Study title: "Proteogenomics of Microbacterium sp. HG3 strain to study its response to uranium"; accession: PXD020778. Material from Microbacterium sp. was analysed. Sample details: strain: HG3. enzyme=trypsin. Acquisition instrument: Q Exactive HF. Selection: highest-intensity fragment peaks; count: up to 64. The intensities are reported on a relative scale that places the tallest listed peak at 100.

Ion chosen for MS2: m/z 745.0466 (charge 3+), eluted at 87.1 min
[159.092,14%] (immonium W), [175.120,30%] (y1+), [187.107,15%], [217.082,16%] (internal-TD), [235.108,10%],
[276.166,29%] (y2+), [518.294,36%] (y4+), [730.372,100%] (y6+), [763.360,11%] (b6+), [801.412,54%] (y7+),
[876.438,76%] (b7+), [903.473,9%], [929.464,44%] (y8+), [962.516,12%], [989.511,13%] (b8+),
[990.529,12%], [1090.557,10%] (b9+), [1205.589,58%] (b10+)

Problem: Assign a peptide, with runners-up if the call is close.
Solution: SRFEWGLITDVQAPDLETR
Assignment confidence: 0.99

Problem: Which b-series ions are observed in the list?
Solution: b6, b7, b8, b9 and b10.

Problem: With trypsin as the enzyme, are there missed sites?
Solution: It contains 1, located after R2.